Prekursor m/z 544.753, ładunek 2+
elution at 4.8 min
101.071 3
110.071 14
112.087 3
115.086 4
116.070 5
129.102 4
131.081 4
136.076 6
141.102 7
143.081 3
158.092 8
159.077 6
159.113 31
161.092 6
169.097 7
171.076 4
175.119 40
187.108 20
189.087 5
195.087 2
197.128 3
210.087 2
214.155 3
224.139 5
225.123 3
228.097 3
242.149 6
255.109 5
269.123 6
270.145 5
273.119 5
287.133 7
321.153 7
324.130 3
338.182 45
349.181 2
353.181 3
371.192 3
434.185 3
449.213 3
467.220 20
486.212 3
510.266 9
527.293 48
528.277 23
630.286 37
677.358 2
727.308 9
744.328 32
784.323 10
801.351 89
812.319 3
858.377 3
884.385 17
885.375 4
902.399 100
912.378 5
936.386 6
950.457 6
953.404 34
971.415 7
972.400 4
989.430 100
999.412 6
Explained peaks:
175.119,y1+ +R
338.182,y2+ +Y
467.220,y3+ +E
630.286,y4+ +Y
744.328,y5+ +N
801.351,y6+ +G
902.399,y7+ +T
989.430,y8+ +S
187.108,b2+ +VS
158.092,y1-NH3+
321.153,y2-NH3+
449.213,y3-H2O+
727.308,y5-NH3+
784.323,y6-NH3+
884.385,y7-H2O+
885.375,y7-NH3+
971.415,y8-H2O+
972.400,y8-NH3+
486.212,y8-H2O++
169.097,b2-H2O+
270.145,b3-H2O+
159.113,a2+
131.081,int(TG-CO)
159.077,int(TG)
161.092,int(ST-CO)
171.076,int(ST-H2O)
189.087,int(ST)
255.109,int(TGN-H2O)
273.119,int(TGN)
112.087,imm. R-NH3
136.076,imm. Y
Peptide call: VSTGNYEYR
Posterior probability: 99%
Mods: none
Elemental formula: C47H69N13O17
Theoretical neutral mass: 1087.4934 Da
Matched intensity: 73%
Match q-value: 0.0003
Order taken from the database: none

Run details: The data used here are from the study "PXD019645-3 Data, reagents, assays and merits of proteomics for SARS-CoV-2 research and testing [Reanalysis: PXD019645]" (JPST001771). Sample details: material: cells. Peptides were produced with trypsin as the protease. Acquired on Orbitrap Fusion Lumos.